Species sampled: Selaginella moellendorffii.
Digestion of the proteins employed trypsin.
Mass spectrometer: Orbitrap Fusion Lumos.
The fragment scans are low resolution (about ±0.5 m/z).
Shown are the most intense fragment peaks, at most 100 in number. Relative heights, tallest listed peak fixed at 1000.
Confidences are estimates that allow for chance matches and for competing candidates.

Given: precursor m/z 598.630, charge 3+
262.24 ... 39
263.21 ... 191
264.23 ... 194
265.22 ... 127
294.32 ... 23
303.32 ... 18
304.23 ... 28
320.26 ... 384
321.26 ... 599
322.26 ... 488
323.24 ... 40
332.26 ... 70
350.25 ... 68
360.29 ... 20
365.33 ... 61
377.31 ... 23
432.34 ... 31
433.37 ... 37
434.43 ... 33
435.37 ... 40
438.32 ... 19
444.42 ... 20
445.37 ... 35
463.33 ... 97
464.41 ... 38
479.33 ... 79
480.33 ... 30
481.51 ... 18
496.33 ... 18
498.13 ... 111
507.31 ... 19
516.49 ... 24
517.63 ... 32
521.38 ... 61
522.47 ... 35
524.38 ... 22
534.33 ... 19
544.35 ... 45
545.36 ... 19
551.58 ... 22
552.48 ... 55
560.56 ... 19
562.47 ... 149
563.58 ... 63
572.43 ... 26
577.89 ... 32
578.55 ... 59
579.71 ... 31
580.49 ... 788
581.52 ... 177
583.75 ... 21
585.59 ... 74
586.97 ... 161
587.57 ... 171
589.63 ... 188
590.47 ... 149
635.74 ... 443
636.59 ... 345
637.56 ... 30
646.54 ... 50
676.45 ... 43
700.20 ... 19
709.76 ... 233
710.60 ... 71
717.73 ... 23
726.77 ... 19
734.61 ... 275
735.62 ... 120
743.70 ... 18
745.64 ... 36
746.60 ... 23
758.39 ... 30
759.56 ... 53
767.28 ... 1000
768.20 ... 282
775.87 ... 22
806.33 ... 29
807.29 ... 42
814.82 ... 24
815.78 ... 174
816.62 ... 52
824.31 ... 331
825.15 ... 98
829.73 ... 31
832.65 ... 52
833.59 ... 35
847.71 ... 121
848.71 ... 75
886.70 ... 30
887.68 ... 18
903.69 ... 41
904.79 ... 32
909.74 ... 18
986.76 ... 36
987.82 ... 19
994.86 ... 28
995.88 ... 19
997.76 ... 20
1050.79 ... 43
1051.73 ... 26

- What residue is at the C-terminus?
  Lysine, i.e. K.

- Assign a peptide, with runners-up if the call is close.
  FNDFTNFYVEELKK
P(correct): 95%

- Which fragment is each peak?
  262.24 b2, 635.74 y10++, 709.76 y11++, 767.28 y12++, 824.31 b13++ or y13++